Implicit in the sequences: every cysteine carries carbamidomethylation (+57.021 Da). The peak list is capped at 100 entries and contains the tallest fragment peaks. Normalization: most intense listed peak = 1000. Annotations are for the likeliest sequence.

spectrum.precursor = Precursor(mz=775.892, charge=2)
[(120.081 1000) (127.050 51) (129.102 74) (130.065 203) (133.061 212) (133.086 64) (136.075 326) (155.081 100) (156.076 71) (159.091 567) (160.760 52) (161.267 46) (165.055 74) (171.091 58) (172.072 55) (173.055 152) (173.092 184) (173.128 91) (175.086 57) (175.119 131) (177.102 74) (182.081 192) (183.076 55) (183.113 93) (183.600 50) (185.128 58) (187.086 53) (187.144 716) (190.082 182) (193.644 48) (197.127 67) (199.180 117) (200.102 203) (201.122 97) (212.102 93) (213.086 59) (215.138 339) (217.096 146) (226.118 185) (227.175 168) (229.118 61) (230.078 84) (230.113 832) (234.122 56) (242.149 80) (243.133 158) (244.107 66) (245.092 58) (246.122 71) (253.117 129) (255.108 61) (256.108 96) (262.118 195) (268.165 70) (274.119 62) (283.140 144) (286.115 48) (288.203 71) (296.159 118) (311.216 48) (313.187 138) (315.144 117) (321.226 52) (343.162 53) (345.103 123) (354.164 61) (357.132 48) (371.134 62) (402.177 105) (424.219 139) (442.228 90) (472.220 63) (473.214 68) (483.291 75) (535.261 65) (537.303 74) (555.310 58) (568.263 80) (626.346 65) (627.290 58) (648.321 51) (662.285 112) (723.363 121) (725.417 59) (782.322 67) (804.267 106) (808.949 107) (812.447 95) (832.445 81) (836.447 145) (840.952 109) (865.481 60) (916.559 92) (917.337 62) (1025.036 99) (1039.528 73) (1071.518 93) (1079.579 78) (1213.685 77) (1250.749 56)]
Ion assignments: {"y1 +Y": 182.08, "y2 +A": 253.12, "y3 +T": 354.16, "b2 +EI": 243.13, "b4 +AQ": 442.23, "b5 +L": 555.31, "b6 +A": 626.35, "b7 +V": 725.42, "b8 +S": 812.45, "b3-H2O": 296.16, "b4-H2O": 424.22, "b5-H2O": 537.30, "a2": 215.14, "IAQ internal": 313.19, "SWQ internal": 402.18, "SWQA internal": 473.21, "imm(Y)": 136.08, "imm(W)": 159.09}
Sequences that fit: {"EIAQLAVSWQATAY": "very high, 98%"}
Modified residues: none; Elemental formula: C71H107N17O22; Matched intensity: 22%; Bond coverage: 9 of 13; Neutral mass: 1549.769 Da; Peptide ends: one end was not made by the enzyme

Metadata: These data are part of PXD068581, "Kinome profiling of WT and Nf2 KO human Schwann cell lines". Taxon: Homo sapiens. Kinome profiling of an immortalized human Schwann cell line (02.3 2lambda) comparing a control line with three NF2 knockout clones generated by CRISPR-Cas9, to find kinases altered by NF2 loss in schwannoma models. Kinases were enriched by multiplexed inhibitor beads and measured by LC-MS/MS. Recorded for this sample: strain: hTERT ipn02.3 2lambda Schwann cell line; material: cultured Schwann cells; genotype: NF2 knockout; clone: NF2 knockout clone 3; medium: DMEM with 10% fetal bovine serum; extract: multiplexed kinase inhibitor bead (MIB) enrichment. Peptides were generated by digestion with trypsin. Recorded with HCD fragmentation (instrument: Q Exactive HF).